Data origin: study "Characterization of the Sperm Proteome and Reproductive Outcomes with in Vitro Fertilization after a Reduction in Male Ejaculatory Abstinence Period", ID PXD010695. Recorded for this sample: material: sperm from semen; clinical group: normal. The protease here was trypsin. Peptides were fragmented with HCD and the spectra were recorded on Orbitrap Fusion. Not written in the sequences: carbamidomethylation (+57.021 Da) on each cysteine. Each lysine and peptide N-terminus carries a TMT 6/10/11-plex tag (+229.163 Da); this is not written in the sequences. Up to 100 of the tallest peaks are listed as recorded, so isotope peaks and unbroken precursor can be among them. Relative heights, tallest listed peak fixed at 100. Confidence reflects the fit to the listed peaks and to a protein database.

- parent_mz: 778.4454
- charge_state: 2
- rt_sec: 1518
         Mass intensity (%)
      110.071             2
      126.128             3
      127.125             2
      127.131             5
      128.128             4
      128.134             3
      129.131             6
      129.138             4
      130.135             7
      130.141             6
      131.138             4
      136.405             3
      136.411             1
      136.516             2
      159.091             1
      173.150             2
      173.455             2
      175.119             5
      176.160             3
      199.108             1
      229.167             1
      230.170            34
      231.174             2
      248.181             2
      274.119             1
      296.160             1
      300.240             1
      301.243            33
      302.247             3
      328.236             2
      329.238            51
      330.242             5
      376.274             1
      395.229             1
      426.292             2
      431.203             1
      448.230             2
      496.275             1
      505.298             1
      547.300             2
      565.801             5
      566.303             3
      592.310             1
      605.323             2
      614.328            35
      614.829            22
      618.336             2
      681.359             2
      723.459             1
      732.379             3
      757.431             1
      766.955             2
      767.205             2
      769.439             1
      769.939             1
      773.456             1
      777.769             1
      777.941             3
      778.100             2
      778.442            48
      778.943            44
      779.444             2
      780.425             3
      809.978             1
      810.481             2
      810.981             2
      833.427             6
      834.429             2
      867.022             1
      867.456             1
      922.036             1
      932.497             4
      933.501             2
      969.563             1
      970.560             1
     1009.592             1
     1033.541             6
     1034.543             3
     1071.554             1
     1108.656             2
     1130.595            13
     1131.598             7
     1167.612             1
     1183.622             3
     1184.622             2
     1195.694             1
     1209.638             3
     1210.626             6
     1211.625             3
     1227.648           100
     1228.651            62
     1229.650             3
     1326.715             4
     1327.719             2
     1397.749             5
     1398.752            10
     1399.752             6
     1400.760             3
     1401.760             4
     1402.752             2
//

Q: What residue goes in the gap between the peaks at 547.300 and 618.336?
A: With a residue mass of 71.037, alanine (A) matches the gap of 71.036.

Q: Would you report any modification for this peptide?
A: No reportable modification.

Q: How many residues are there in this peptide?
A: Peptide length = 12 residues.

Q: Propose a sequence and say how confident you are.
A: VPPTVTNAVSWR
P(correct): 99%

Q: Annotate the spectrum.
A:
126.128	reporter
127.125	reporter
127.131	reporter
128.128	reporter
128.134	reporter
129.131	reporter
129.138	reporter
130.135	reporter
130.141	reporter
131.138	reporter
159.091	Imm-W
175.119	y1
199.108	internal PT
230.170	cleaved tag
231.174	cleaved tag M+1
274.119	internal SW
296.160	internal PPT
301.243	a1
302.247	a1 M+1
329.238	b1
330.242	b1 M+1
395.229	internal PPTV
426.292	b2
431.203	y3-NH3
448.230	y3
496.275	internal PPTVT
547.300	y4
565.801	y10^2
566.303	y10^2 M+1
605.323	y11-H2O^2
614.328	y11^2
614.829	y11^2 M+1
618.336	y5
723.459	b5
732.379	y6
769.439	precursor-H2O^2
769.939	precursor-H2O^2 M+1
778.442	precursor^2
778.943	precursor^2 M+1
779.444	precursor^2 M+2
833.427	y7
834.429	y7 M+1
932.497	y8
933.501	y8 M+1
1009.592	b8
1033.541	y9
1034.543	y9 M+1
1108.656	b9
1130.595	y10
1131.598	y10 M+1
1195.694	b10
1209.638	y11-H2O
1210.626	y11-NH3
1211.625	y11-NH3 M+1
1227.648	y11
1228.651	y11 M+1
1229.650	y11 M+2

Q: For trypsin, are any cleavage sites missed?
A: Missed cleavages: none.